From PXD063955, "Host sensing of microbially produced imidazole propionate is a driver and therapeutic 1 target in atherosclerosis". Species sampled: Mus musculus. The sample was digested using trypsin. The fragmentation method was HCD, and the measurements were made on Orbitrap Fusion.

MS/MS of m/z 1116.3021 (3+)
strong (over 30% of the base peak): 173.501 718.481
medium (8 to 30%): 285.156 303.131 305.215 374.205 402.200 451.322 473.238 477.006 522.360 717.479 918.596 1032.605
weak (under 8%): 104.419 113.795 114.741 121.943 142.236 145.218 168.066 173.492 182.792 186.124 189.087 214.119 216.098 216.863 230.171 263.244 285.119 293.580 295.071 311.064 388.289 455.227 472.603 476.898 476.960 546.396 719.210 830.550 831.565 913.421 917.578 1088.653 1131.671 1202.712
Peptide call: STNVAVDSGGGLLK(tmtpro)PTVASQNQSLPVAK(tmtpro) (confidence 90%)
Modifications: a TMTpro tag on K14 and a TMTpro tag on K28
Elemental formula: C133[13C]14H250N36[15N]4O47
Calculated monoisotopic mass: 3345.8753 Da
Mass error: +2.7 ppm
Backbone bonds with an ion: 10 of 27
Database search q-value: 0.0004
Protein match: Isoform 2 of Phosphatidylinositol-binding clathrin assembly protein (Picalm, Q7M6Y3-2)
Neutral mass: 3345.884 Da
Stretches of unproven order: S1-T2, V6-L13, K14-Q22, P25-V26
Peak assignments:
  186.124 int(NV-CO)
  189.087 b2+
  214.119 int(NV)
  216.098 int(TN)
  285.119 b3-H2O+
  285.156 int(NVA)
  303.131 b3+
  305.215 intact tag
  374.205 a4+
  402.200 b4+
  451.322 y1+
  455.227 b5-H2O+
  473.238 b5+
  522.360 y2+
  546.396 int(LK(tmtpro))
  718.481 y4+
  831.565 y5+
  918.596 y6+
  1088.653 y15++